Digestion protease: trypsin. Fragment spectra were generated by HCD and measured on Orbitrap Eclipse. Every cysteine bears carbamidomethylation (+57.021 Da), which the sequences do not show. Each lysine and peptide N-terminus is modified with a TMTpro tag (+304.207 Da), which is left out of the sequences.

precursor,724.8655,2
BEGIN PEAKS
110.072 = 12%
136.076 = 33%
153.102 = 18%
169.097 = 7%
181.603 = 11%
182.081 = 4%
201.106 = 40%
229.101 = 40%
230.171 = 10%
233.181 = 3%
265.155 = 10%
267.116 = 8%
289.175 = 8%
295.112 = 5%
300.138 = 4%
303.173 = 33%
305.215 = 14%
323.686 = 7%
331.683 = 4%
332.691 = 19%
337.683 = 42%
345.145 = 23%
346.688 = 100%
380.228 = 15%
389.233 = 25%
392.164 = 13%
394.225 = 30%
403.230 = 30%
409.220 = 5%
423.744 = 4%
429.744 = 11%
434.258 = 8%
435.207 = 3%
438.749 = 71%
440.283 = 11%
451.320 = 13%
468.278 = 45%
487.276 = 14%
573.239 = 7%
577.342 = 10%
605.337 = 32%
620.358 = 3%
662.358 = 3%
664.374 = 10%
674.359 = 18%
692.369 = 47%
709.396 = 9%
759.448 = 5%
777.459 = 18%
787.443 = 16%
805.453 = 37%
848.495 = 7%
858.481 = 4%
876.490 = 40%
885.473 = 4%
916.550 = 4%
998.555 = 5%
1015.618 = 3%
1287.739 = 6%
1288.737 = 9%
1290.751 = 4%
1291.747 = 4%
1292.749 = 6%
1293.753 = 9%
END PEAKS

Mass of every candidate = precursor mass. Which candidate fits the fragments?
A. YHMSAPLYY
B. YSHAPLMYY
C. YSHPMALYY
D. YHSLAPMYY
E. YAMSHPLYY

D - YHSLAPMYY. The number of matched b and y ions is 4 for A, 5 for B, 4 for C, 11 for D and 3 for E.

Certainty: 99%
Annotation:
mz,ion
182.081,y1
345.145,y2
573.239,y4
468.278,b1
605.337,b2
692.369,b3
805.453,b4
403.230,b4++
876.490,b5
438.749,b5++
487.276,b6++
674.359,b3-H2O
787.443,b4-H2O
394.225,b4-H2O++
858.481,b5-H2O
429.744,b5-H2O++
440.283,a1
577.342,a2
664.374,a3
777.459,a4
848.495,a5
169.097,internal-AP
201.106,internal-PM-CO
229.101,internal-PM
267.116,internal-MY-CO
295.112,internal-MY
300.138,internal-APM
392.164,internal-PMY
409.220,internal-HSLA
110.072,H immonium
136.076,Y immonium
305.215,intact tag